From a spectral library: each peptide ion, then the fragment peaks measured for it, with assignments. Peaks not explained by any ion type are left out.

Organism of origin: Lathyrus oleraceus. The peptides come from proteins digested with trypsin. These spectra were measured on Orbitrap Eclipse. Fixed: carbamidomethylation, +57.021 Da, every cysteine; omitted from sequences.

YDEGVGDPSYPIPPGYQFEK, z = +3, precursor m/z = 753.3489
129.102	3	y1-H2O
136.075	23	Y immonium
147.112	3	y1
185.092	3	int. PS
279.097	4	b2
330.144	4	int. PSY-H2O
348.156	3	int. PSY
434.714	11	y7 2+
465.160	3	b4
483.240	58	y8 2+
536.236	3	a5
543.259	3	int. PPGYQ
558.292	3	int. PSYPI
564.230	5	b5
690.321	3	int. PPGYQF
736.279	9	b7
771.367	7	y6
868.420	31	y7
902.353	14	b9-H2O
920.364	9	b9
947.460	4	y8-H2O
965.471	100	y8
1065.416	11	b10-H2O
1078.554	2	y9
1083.426	24	b10
1175.609	8	y10
Estimated confidence: 0.99

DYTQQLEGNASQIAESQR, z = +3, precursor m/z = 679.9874
136.075	7	Y immonium
175.119	13	y1
216.098	7	int. SQ
230.114	7	int. TQ
251.103	33	a2
279.098	11	b2
358.174	10	int. TQQ
362.135	6	b3-H2O
380.146	8	b3
390.210	24	y3
519.253	31	y4
590.290	100	y5
636.264	11	b5
703.374	62	y6
749.348	12	b6
814.408	10	y7-NH3
878.388	6	b7
918.472	30	y8
989.497	8	y9
1120.491	7	b10
Estimated confidence: 0.99

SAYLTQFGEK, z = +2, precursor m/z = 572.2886
84.080	2	K-NH3 immonium
86.096	5	L/I immonium
120.080	2	F immonium
129.102	6	y1-H2O
130.086	4	y1-NH3
131.081	35	a2
136.075	100	Y immonium
147.113	7	y1
159.076	11	b2
207.113	5	int. AY-CO
230.113	5	int. TQ
235.108	2	int. AY
249.160	27	int. YL-CO
258.145	2	y2-H2O
277.155	7	int. YL
322.140	25	b3
333.177	12	y3
334.139	2	int. FGE
402.715	2	y7-H2O 2+
435.225	2	b4
480.245	27	y4
484.248	11	y8-H2O 2+
493.253	2	y8 2+
590.295	5	y5-H2O
591.277	9	y5-NH3
608.305	15	y5
691.342	4	y6-H2O
709.351	100	y6
804.422	7	y7-H2O
822.434	66	y7
967.485	3	y8-H2O
985.496	34	y8
Estimated confidence: 0.99

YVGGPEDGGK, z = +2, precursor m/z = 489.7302
84.044	6	E-H2O immonium
84.080	22	K-NH3 immonium
102.055	3	E immonium
129.102	28	y1-H2O
130.086	13	y1-NH3
136.075	75	Y immonium
147.113	14	y1
235.144	84	a2
261.156	13	y3
263.140	11	b2
342.129	4	int. PED
376.183	10	y4
456.172	4	int. PEDGG
602.281	12	y6
659.301	5	y7
716.321	100	y8
815.387	10	y9
Estimated confidence: 0.99

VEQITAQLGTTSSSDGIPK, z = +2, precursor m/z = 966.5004
201.123	11	a2
214.155	10	int. QI-CO
226.155	11	y2-H2O
229.118	24	b2
242.150	10	int. QI
244.166	80	y2
258.109	15	int. EQ
357.177	100	b3
414.272	18	y4
470.262	19	b4
553.296	10	b5-H2O
571.309	12	b5
624.336	15	b6-H2O
642.347	14	b6
703.362	11	y7
770.399	11	b7
790.395	15	y8
883.485	12	b8
891.443	20	y9
992.492	13	y10
993.492	15	y10 iso1
1049.511	81	y11
1050.515	95	y11 iso1
1162.595	35	y12
1273.633	16	y13-NH3
1274.632	19	y13-NH3 iso1
1290.655	18	y13
1361.693	18	y14
1462.739	26	y15
Estimated confidence: 0.99

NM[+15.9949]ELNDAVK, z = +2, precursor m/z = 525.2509
84.081	20	K-NH3 immonium
129.102	51	y1-H2O
130.086	25	y1-NH3
147.113	43	y1
198.087	17	b2-CH4SO
246.181	15	y2
262.085	34	b2
317.218	21	y3
391.128	11	b3
432.244	11	y4
493.251	18	p-CH4SO 2+
546.288	43	y5
659.372	100	y6
770.402	22	y7-H2O
788.412	70	y7
Estimated confidence: 0.99